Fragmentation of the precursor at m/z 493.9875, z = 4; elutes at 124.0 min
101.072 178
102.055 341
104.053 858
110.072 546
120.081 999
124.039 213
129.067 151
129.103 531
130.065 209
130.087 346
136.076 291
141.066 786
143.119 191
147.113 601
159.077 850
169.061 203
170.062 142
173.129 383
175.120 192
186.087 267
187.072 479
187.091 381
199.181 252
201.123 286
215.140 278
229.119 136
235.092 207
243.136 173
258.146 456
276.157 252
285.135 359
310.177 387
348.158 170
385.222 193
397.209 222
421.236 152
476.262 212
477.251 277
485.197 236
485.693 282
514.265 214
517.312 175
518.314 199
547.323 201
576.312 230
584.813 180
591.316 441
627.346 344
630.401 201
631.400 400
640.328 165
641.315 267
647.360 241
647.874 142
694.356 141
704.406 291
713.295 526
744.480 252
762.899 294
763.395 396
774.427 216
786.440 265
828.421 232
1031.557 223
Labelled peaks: Imm-F = 120.081 | Imm-M = 104.053 | a2 = 159.077 | y1 = 147.113 | Imm-H = 110.072 | y1-H2O = 129.103 | b2 = 187.072 | internal GSL = 258.146 | y13^2 isotope = 763.395 | y1-NH3 = 130.087 | y5 = 627.346 | Imm-E = 102.055 | y13^2 = 762.899 | y14^2 = 828.421 | y9 = 1031.557 | y6 = 774.427 | y4 = 514.265 | b2-H2O = 169.061 | y3 = 385.222 | y10^2 = 584.813 | Imm-Q = 101.072 | y11-NH3^2 = 640.328
ID: GEMMDLQHGSLFLQ(deam)THK
Match confidence: firm
Could also be: none close
Formula: C85H133N23O27S2 | Monoisotopic mass: 1971.9183 Da | Explained intensity: 44% | Backbone bonds with an ion: 10 of 16 | Protein match: L-lactate dehydrogenase B chain (LDHB, P00337) | Position in protein: 60-76 | Protein's organism: Gallus gallus | Observed mass: 1971.921 Da

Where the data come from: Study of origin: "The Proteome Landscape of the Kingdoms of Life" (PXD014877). Experimental condition: organism: Gallus gallus; fraction: high-pH fraction 7. The protein sample was treated with trypsin for digestion. Instrument = Q Exactive; fragmentation = HCD.